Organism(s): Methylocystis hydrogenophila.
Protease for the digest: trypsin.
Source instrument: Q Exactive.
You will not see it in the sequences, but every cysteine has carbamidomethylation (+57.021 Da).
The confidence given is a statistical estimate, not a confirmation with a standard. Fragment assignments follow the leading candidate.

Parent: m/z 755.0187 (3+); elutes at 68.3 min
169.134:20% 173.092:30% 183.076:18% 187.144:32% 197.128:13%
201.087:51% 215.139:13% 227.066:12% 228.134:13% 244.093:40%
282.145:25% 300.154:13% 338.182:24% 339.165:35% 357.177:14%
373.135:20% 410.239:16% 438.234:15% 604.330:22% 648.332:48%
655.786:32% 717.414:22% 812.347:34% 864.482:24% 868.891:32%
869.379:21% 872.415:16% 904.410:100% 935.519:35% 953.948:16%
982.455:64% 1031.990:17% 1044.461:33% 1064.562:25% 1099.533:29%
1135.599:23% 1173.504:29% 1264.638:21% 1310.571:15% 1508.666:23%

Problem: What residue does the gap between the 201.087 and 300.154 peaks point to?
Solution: A gap of 99.067 fits valine (V), residue mass 99.068.

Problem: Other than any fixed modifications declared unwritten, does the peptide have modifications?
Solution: No.

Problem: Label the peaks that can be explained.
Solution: 173.092 is a(2), 183.076 is b(2)-H2O, 201.087 is b(2), 228.134 is internal AVG, 282.145 is b(3)-H2O, 300.154 is b(3), 338.182 is y(2), 339.165 is b(4)-H2O, 357.177 is b(4), 438.234 is b(5)-H2O, 655.786 is y(10) 2+, 812.347 is y(13) 2+, 868.891 is y(14) 2+, 872.415 is y(6), 904.410 is y(15) 2+, 953.948 is y(16) 2+, 982.455 is y(17) 2+, 1031.990 is y(18) 2+, 1044.461 is y(8), 1173.504 is y(9), 1310.571 is y(10), 1508.666 is y(12)

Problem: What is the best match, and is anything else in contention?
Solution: EAVGVALDPTHEGDYEIEYR
How sure: near certain, 99%

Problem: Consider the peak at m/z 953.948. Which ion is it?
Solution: m/z 953.948, ion y(16) 2+, the last 16 residues (VALDPTHEGDYEIEYR), charge 2+.